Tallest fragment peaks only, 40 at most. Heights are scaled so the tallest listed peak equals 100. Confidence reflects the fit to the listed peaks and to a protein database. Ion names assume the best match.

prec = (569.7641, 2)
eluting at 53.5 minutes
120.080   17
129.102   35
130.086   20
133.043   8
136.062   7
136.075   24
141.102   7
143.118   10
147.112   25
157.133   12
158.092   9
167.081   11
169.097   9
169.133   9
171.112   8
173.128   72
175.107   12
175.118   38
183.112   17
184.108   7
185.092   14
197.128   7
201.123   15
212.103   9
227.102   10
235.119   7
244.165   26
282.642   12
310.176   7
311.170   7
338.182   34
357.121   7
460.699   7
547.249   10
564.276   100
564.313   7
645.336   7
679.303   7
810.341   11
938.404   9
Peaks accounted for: 175.118 [y1] | 338.182 [y2] | 564.276 [y4] | 282.642 [y4++] | 679.303 [y5] | 810.341 [y6] | 938.404 [y7] | 201.123 [b2] | 158.092 [y1-NH3] | 547.249 [y4-NH3] | 460.699 [y7-H2O++] | 183.112 [b2-H2O] | 311.170 [b3-H2O] | 173.128 [a2] | 227.102 [internal-PE] | 136.075 [immonium Y]
Suggested sequence: SLQMDPEYR
Posterior probability: 0.99
Could also be: n/a
Formula: C48H75N13O17S | Calculated mass: 1137.5125 Da | Error: +1.0 ppm | Intensity explained: 57% | Cleavages seen: 6 of 8 | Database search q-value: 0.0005 | Protein match: Vesicle-fusing ATPase (NSF, P46459) | Protein positions: 717-725 | Organism: Homo sapiens | Neutral mass: 1137.514 Da | Peptide ends: one end was not made by the enzyme | Stretches of unproven order: S1-L2, P6-E7

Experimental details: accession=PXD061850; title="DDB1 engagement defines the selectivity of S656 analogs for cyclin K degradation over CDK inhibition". The analysed material came from Homo sapiens. Sample details: strain: OCI-AML5; material: cells. The peptides come from proteins digested with trypsin. Instrument used: Q Exactive HF. Fragmentation used: HCD.